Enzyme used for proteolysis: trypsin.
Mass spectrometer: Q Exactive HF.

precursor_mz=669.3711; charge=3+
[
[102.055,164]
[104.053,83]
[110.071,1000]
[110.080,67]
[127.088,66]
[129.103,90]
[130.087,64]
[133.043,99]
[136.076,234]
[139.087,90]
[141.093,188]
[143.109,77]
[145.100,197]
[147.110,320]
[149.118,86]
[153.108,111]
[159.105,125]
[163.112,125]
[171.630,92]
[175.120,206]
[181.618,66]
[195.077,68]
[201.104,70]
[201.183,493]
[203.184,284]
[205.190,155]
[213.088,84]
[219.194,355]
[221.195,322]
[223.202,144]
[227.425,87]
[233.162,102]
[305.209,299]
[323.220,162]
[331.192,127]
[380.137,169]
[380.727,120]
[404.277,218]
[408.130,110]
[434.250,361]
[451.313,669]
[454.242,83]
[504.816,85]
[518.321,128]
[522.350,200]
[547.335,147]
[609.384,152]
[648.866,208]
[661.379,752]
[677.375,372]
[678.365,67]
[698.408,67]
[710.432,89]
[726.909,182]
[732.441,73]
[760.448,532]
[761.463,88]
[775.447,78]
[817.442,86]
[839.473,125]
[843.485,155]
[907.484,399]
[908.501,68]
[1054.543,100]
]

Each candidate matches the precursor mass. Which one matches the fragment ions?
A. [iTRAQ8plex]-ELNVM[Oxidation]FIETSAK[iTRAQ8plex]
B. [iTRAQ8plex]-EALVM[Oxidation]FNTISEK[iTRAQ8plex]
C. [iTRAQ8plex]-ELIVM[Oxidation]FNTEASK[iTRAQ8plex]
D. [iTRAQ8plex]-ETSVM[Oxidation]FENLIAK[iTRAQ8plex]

Answer: A
Compare the matched b and y ions: 11 for A, 2 for B, 5 for C and 3 for D.

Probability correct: 0.99
Peaks accounted for: 451.313 -> y1, 522.350 -> y2, 609.384 -> y3, 710.432 -> y4, 839.473 -> y5, 434.250 -> b1, 547.335 -> b2, 661.379 -> b3, 760.448 -> b4, 907.484 -> b5, 1054.543 -> b6, 843.485 -> b5-64, 102.055 -> immonium E, 104.053 -> immonium M, 305.209 -> intact tag